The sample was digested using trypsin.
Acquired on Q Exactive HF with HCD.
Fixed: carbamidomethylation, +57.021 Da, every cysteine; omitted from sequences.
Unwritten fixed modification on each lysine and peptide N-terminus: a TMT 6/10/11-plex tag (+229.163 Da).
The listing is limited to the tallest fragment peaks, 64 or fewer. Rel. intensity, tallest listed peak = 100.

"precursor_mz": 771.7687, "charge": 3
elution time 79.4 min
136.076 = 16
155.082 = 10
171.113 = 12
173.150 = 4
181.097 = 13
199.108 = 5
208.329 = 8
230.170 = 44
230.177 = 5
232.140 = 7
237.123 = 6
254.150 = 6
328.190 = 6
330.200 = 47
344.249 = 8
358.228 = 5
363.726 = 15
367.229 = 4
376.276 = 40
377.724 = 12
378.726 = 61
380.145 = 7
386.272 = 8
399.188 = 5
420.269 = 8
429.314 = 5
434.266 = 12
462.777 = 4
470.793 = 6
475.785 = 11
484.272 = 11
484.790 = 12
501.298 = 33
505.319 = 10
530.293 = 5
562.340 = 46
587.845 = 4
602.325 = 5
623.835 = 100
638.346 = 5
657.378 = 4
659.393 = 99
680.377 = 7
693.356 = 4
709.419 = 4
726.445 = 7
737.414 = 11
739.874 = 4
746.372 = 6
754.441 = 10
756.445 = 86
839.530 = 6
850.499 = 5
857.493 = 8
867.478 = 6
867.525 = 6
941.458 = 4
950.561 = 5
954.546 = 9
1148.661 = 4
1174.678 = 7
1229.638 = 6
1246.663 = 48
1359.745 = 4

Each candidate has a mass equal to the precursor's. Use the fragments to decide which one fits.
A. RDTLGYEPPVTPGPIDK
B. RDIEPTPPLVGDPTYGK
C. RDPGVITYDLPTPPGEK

RDPGVITYDLPTPPGEK, labeled C. Ion types: b and y; matched: 3 for A, 4 for B and 21 for C.

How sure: 99%
Fragment assignments: 136.076 [imm. Y], 155.082 [internal PG], 171.113 [internal PT-CO], 181.097 [internal PT-H2O], 199.108 [internal PT], 230.170 [intact tag], 254.150 [internal PGV], 328.190 [b4++], 330.200 [y4++], 376.276 [y1], 377.724 [b5++], 378.726 [y5++], 380.145 [internal TYD], 386.272 [b1], 434.266 [b6++], 475.785 [b7-H2O++], 484.272 [b2-NH3], 484.790 [b7++], 501.298 [b2], 505.319 [y2], 562.340 [y3], 623.835 [b9++], 638.346 [b4-NH3], 659.393 [y4], 680.377 [b10++], 726.445 [a5], 737.414 [b5-NH3], 754.441 [b5], 756.445 [y5], 839.530 [a6], 850.499 [b6-NH3], 857.493 [y6], 867.478 [b14-H2O++], 867.525 [b6], 950.561 [b7-H2O], 954.546 [y7], 1229.638 [b9-NH3], 1246.663 [b9], 1359.745 [b10]